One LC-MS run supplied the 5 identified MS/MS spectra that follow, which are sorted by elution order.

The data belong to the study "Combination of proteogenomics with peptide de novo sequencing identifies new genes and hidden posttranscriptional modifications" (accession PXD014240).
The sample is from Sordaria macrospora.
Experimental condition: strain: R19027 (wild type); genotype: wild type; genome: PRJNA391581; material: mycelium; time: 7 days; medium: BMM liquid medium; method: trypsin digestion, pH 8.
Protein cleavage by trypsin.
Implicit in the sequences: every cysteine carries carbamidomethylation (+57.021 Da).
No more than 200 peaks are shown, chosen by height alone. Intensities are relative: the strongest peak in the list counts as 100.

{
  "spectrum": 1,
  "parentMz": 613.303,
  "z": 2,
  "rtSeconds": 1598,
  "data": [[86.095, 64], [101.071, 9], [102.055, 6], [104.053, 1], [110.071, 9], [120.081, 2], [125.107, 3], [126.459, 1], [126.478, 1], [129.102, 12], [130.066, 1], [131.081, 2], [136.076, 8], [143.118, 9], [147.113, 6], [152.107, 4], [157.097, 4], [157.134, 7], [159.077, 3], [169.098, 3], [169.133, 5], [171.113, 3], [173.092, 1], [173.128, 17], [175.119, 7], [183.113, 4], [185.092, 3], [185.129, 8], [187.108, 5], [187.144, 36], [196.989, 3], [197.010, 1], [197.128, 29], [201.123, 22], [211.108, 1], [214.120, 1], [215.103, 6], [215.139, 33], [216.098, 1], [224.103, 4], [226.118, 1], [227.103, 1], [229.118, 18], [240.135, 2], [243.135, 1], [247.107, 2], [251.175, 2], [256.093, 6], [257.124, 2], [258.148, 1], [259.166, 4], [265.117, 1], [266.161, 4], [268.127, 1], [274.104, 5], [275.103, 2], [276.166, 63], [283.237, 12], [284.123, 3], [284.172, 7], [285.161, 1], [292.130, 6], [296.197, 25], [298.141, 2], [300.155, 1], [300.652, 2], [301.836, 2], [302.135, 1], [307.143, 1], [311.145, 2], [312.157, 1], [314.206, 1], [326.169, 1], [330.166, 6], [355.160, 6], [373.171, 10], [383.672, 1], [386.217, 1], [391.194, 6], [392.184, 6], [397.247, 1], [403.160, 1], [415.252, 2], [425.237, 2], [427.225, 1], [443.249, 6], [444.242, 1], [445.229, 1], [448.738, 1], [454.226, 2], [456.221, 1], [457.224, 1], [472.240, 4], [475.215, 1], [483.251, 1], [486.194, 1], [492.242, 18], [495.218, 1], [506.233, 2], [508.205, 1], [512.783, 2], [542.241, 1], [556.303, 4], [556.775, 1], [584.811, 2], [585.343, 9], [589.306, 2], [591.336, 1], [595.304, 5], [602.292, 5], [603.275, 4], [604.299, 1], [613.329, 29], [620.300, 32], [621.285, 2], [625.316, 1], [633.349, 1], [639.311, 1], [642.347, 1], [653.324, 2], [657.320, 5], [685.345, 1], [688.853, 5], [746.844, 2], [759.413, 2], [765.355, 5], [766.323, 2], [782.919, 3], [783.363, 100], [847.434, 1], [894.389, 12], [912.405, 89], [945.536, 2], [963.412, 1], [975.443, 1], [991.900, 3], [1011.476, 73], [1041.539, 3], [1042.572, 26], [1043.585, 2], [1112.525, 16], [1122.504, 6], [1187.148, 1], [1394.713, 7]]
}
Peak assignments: 175.119 [y(1) +R] | 276.166 [y(2) +T] | 391.194 [y(3) +D] | 492.242 [y(4) +T] | 620.300 [y(5) +Q] | 783.363 [y(6) +Y] | 392.184 [y(6)++] | 912.405 [y(7) +E] | 1011.476 [y(8) +V] | 1112.525 [y(9) +T] | 215.139 [b(2) +LT] | 314.206 [b(3) +V] | 443.249 [b(4) +E] | 475.215 [y(4)-NH3] | 602.292 [y(5)-H2O] | 603.275 [y(5)-NH3] | 765.355 [y(6)-H2O] | 383.672 [y(6)-NH3++] | 894.389 [y(7)-H2O] | 197.128 [b(2)-H2O] | 296.197 [b(3)-H2O] | 425.237 [b(4)-H2O] | 187.144 [a(2)] | 415.252 [a(4)] | 604.299 [p-H2O++] | 173.128 [int TV-CO] | 183.113 [int TV-H2O] | 201.123 [int TV] | 211.108 [int VE-H2O] | 229.118 [int VE] | 292.130 [int YQ] | 312.157 [int TVE-H2O] | 330.166 [int TVE] | 508.205 [int YQTD] | 86.095 [imm. L/I] | 101.071 [imm. Q] | 102.055 [imm. E] | 136.076 [imm. Y]
Best match: LTVEYQTDTR
Est. probability: 0.90
Other possibilities: none
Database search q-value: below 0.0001 | Organism: Sordaria macrospora

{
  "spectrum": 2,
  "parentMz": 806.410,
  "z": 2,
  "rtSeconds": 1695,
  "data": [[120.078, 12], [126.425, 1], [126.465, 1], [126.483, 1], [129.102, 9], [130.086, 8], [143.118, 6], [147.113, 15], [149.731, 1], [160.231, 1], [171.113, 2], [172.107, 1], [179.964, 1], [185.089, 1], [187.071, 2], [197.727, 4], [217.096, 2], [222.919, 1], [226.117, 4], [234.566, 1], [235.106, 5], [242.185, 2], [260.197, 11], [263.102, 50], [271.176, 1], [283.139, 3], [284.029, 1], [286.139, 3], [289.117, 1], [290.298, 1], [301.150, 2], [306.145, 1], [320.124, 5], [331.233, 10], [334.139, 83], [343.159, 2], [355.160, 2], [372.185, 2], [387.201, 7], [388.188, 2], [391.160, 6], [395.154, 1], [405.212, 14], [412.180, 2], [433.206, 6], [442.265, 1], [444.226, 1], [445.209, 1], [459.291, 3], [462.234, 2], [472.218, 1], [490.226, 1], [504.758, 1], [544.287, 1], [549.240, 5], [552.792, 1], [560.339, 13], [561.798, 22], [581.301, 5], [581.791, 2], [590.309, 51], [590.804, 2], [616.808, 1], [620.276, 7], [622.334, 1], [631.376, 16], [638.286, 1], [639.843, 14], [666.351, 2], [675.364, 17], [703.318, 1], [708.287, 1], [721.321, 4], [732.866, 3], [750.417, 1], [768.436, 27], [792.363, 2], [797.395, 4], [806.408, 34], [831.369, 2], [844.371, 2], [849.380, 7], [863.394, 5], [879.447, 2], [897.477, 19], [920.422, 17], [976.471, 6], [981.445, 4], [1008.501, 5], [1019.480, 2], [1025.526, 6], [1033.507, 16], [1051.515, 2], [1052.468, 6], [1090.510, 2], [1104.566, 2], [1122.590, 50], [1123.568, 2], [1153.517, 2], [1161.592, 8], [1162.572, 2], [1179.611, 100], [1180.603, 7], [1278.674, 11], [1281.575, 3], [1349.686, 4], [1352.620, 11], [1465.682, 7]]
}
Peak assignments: 147.113 [y(1) +K] | 260.197 [y(2) +L] | 331.233 [y(3) +A] | 459.291 [y(4) +Q] | 560.339 [y(5) +T] | 631.376 [y(6) +A] | 768.436 [y(7) +H] | 897.477 [y(8) +E] | 1025.526 [y(9) +Q] | 1122.590 [y(10) +P] | 561.798 [y(10)++] | 1179.611 [y(11) +G] | 590.309 [y(11)++] | 1278.674 [y(12) +V] | 639.843 [y(12)++] | 675.364 [y(13)++ +A] | 732.866 [y(14)++ +D] | 263.102 [b(2) +FD] | 334.139 [b(3) +A] | 433.206 [b(4) +V] | 490.226 [b(5) +G] | 981.445 [b(9)] | 1052.468 [b(10) +A] | 1153.517 [b(11) +T] | 1281.575 [b(12) +Q] | 1352.620 [b(13) +A] | 129.102 [y(1)-H2O] | 130.086 [y(1)-NH3] | 242.185 [y(2)-H2O] | 442.265 [y(4)-NH3] | 750.417 [y(7)-H2O] | 1008.501 [y(9)-NH3] | 504.758 [y(9)-NH3++] | 1104.566 [y(10)-H2O] | 552.792 [y(10)-H2O++] | 1161.592 [y(11)-H2O] | 1162.572 [y(11)-NH3] | 581.301 [y(11)-H2O++] | 581.791 [y(11)-NH3++] | 666.351 [y(13)-H2O++] | 472.218 [b(5)-H2O] | 235.106 [a(2)] | 306.145 [a(3)] | 405.212 [a(4)] | 462.234 [a(5)] | 797.395 [p-H2O++] | 806.408 [p++] | 143.118 [int AV-CO] | 171.113 [int AV] | 187.071 [int DA] | 226.117 [int PQ] | 283.139 [int GPQ] | 286.139 [int DAV] | 301.150 [int ATQ] | 343.159 [int DAVG] | 355.160 [int PQE] | 372.185 [int ATQA] | 412.180 [int GPQE] | 120.078 [imm. F]
Best match: FDAVGPQEHATQALK
Est. probability: 0.99
Other possibilities: none
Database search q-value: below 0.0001 | Organism: Sordaria macrospora

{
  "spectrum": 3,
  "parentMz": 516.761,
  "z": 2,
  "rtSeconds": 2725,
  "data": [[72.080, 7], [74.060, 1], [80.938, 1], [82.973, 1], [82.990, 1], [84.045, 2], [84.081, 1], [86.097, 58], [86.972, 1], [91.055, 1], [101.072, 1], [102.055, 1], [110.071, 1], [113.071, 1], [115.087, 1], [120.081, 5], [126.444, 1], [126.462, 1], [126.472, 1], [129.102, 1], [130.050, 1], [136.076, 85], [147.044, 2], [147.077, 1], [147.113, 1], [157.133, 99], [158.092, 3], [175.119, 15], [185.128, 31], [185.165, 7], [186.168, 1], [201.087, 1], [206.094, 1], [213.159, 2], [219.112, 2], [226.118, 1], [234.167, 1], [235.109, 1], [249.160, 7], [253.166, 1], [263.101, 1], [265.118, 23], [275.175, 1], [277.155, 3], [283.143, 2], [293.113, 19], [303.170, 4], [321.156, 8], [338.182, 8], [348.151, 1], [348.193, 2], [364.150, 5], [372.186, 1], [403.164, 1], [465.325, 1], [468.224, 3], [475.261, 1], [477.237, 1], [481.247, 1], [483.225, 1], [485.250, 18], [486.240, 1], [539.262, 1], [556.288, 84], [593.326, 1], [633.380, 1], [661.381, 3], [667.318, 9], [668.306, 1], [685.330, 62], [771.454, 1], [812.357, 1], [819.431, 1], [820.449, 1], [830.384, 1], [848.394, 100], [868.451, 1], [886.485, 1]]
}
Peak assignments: 175.119 [y(1) +R] | 338.182 [y(2) +Y] | 485.250 [y(3) +F] | 556.288 [y(4) +A] | 685.330 [y(5) +E] | 848.394 [y(6) +Y] | 481.247 [y(7)++ +L] | 185.128 [b(2) +AL] | 348.193 [b(3) +Y] | 477.237 [b(4) +E] | 158.092 [y(1)-NH3] | 321.156 [y(2)-NH3] | 468.224 [y(3)-NH3] | 539.262 [y(4)-NH3] | 667.318 [y(5)-H2O] | 668.306 [y(5)-NH3] | 830.384 [y(6)-H2O] | 157.133 [a(2)] | 201.087 [int EA] | 219.112 [int AF] | 249.160 [int LY-CO] | 265.118 [int YE-CO] | 277.155 [int LY] | 293.113 [int YE] | 364.150 [int YEA] | 84.045 [imm. E-H2O] | 86.097 [imm. L/I] | 102.055 [imm. E] | 120.081 [imm. F] | 136.076 [imm. Y]
Best match: ALYEAFYR
Est. probability: 0.99
Other possibilities: none
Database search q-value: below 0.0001 | Organism: Sordaria macrospora

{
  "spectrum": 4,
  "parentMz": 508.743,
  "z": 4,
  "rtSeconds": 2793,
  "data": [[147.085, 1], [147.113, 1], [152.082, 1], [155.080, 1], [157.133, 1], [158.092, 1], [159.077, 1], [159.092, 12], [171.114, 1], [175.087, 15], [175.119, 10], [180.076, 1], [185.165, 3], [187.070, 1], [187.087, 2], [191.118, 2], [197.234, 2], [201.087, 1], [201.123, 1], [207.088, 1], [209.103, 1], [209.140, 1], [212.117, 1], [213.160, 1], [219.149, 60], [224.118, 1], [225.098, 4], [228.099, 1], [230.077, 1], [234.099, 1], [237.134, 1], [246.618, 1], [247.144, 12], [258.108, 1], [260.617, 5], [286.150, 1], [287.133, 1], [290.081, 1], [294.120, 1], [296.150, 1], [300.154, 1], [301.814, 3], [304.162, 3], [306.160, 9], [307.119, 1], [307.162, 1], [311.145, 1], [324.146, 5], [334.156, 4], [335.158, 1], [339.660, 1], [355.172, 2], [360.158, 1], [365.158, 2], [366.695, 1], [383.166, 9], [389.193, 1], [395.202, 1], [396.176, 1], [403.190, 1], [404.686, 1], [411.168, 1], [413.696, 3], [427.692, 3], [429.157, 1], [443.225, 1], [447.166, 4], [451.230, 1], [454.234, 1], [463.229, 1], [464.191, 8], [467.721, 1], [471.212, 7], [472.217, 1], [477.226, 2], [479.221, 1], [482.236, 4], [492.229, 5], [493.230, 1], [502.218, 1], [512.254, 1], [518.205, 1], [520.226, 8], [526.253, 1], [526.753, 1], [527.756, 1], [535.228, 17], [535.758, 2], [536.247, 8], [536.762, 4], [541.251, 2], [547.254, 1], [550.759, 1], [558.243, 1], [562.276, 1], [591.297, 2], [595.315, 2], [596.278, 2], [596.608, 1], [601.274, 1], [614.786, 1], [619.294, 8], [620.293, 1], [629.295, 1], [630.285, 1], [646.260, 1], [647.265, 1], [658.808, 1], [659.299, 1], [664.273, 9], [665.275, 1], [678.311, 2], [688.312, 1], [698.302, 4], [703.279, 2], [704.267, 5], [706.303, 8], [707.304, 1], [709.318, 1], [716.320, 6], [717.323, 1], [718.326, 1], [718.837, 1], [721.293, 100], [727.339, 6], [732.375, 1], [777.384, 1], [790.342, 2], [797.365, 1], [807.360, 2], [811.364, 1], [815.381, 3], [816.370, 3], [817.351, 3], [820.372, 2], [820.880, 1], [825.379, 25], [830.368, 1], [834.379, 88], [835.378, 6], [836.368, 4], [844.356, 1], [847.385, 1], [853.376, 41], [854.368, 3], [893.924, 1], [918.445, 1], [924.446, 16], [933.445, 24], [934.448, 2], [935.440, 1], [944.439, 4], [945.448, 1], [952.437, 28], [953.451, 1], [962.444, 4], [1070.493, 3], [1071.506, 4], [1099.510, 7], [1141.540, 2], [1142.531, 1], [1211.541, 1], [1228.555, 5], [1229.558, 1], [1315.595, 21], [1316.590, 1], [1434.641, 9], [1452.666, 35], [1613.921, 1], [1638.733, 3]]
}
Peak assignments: 175.119 [y(1) +R] | 304.162 [y(2) +E] | 464.191 [y(3) +C] | 535.228 [y(4) +A] | 664.273 [y(5) +E] | 721.293 [y(6) +G] | 834.379 [y(7) +L] | 933.445 [y(8) +V] | 1070.493 [y(9) +H] | 535.758 [y(9)++] | 1141.540 [y(10) +A] | 1228.555 [y(11) +S] | 614.786 [y(11)++] | 1315.595 [y(12) +S] | 1452.666 [y(13) +H] | 1638.733 [y(14) +W] | 247.144 [b(2) +FV] | 962.444 [b(8)] | 1099.510 [b(9) +H] | 158.092 [y(1)-NH3] | 286.150 [y(2)-H2O] | 287.133 [y(2)-NH3] | 447.166 [y(3)-NH3] | 518.205 [y(4)-NH3] | 646.260 [y(5)-H2O] | 703.279 [y(6)-H2O] | 704.267 [y(6)-NH3] | 816.370 [y(7)-H2O] | 817.351 [y(7)-NH3] | 526.753 [y(9)-H2O++] | 1211.541 [y(11)-NH3] | 1434.641 [y(13)-H2O] | 811.364 [y(14)-NH3++] | 562.276 [b(4)-H2O] | 944.439 [b(8)-H2O] | 541.251 [b(9)-H2O++] | 219.149 [a(2)] | 159.077 [int SA] | 171.114 [int LG] | 185.165 [int VL-CO] | 187.070 [int GE] | 201.087 [int EA] | 207.088 [int HS-H2O] | 209.103 [int AH] | 209.140 [int HV-CO] | 213.160 [int VL] | 225.098 [int HS] | 237.134 [int HV] | 258.108 [int GEA] | 290.081 [int CE] | 296.150 [int WH-CO] | 300.154 [int LGE] | 306.160 [int FW-CO] | 324.146 [int WH] | 334.156 [int FW] | 383.166 [int HSSA] | 395.202 [int SAHV] | 471.212 [int FWH] | 558.243 [int FWHS] | 159.092 [imm. W] | 307.162 [int FW-CO 13C] | 335.158 [int FW 13C] | 472.217 [int FWH 13C] | 647.265 [y(5)-H2O 13C] | 665.275 [y(5) 13C] | 835.378 [y(7) 13C] | 934.448 [y(8) 13C] | 945.448 [b(8)-H2O 13C] | 1071.506 [y(9) 13C] | 1229.558 [y(11) 13C] | 1316.590 [y(12) 13C]
Best match: FVFWHSSAHVLGEACER
Est. probability: 0.99
Other possibilities: none
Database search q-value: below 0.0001 | Organism: Sordaria macrospora

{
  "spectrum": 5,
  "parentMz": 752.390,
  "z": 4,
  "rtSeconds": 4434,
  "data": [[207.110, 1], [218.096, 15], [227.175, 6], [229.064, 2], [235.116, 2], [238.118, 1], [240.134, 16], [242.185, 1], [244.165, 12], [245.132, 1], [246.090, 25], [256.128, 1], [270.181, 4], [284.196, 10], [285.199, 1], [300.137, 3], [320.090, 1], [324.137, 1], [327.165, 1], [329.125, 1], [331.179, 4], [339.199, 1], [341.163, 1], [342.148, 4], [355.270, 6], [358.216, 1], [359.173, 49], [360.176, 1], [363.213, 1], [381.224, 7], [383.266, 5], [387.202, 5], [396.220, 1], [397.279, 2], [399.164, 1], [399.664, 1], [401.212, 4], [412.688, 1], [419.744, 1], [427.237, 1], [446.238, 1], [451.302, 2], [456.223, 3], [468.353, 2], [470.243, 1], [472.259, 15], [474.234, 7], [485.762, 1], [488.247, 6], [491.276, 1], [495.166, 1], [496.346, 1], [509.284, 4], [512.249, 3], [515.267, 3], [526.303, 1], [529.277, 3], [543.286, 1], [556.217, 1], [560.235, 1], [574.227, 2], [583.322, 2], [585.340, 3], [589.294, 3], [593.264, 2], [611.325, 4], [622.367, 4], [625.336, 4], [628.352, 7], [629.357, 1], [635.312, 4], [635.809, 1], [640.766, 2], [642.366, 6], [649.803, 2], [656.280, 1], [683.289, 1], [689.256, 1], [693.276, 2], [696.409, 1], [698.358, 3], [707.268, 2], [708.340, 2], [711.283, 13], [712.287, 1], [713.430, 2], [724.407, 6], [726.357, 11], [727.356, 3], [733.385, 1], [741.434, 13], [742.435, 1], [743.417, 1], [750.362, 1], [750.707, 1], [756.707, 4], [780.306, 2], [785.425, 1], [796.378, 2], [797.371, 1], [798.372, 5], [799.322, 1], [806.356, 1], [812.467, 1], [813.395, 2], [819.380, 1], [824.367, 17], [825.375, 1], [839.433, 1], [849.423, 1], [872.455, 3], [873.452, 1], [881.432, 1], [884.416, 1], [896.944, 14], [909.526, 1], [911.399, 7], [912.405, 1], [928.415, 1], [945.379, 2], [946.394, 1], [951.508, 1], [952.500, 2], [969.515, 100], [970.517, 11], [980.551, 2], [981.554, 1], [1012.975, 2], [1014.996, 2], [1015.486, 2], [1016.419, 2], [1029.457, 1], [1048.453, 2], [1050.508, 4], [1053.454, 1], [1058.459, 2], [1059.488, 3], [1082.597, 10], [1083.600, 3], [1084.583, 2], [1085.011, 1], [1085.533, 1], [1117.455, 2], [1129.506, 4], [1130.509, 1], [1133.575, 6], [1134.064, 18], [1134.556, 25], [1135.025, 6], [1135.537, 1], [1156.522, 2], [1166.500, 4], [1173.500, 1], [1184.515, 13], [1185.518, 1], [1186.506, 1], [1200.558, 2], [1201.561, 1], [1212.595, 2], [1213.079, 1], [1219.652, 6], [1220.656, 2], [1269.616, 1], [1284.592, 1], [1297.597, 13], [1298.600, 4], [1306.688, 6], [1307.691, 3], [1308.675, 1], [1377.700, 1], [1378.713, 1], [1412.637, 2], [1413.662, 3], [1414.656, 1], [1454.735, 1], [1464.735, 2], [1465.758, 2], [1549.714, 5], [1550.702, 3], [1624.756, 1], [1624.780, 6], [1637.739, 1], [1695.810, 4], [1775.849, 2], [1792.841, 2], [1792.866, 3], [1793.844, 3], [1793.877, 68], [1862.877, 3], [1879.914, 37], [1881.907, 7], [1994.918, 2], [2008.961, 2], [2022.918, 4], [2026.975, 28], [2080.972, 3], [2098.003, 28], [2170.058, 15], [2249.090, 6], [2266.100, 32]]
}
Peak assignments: 244.165 [y(2) +PK] | 381.224 [y(3) +H] | 509.284 [y(4) +Q] | 622.367 [y(5) +I] | 785.425 [y(6) +Y] | 872.455 [y(7) +S] | 969.515 [y(8) +P] | 1082.597 [y(9) +I] | 1219.652 [y(10) +H] | 1306.688 [y(11) +S] | 1377.700 [y(12) +A] | 1464.735 [y(13) +S] | 1624.780 [y(14) +C] | 1695.810 [y(15) +A] | 1792.866 [y(16) +P] | 896.944 [y(16)++] | 1879.914 [y(17) +S] | 2026.975 [y(18) +F] | 2098.003 [y(19) +A] | 1085.011 [y(20)++ +A] | 2266.100 [y(21) +P] | 1133.575 [y(21)++] | 246.090 [b(2) +NM] | 359.173 [b(3) +L] | 472.259 [b(4) +I] | 585.340 [b(5) +I] | 642.366 [b(6) +G] | 741.434 [b(7) +V] | 909.526 [b(9) +PA] | 980.551 [b(10) +A] | 363.213 [y(3)-H2O] | 951.508 [y(8)-H2O] | 952.500 [y(8)-NH3] | 1775.849 [y(16)-NH3] | 1862.877 [y(17)-NH3] | 2008.961 [y(18)-H2O] | 2080.972 [y(19)-NH3] | 2249.090 [y(21)-NH3] | 229.064 [b(2)-NH3] | 341.163 [b(3)-H2O] | 342.148 [b(3)-NH3] | 625.336 [b(6)-NH3] | 724.407 [b(7)-NH3] | 218.096 [a(2)] | 331.179 [a(3)] | 227.175 [int LI] | 238.118 [int SPA-H2O] | 240.134 [int PAA] | 245.132 [int ML] | 256.128 [int SPA] | 270.181 [int IGV] | 284.196 [int IIG] | 329.125 [int PAC] | 339.199 [int VPAA] | 358.216 [int MLI] | 383.266 [int IIGV] | 387.202 [int PAAF] | 397.279 [int LIIG] | 474.234 [int PAAFS] | 574.227 [int PACSAS] | 589.294 [int PSYIQ] | 726.357 [int PSYIQH] | 285.199 [int IIG 13C] | 360.176 [b(3) 13C] | 727.356 [int PSYIQH 13C] | 742.435 [b(7) 13C] | 873.452 [y(7) 13C] | 970.517 [y(8) 13C] | 981.554 [b(10) 13C] | 1083.600 [y(9) 13C] | 1220.656 [y(10) 13C] | 1307.691 [y(11) 13C] | 1378.713 [y(12) 13C]
Best match: NMLIIGVPAAFSPACSASHIPSYIQHPK
Est. probability: 0.99
Other possibilities: none
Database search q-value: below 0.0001 | Organism: Sordaria macrospora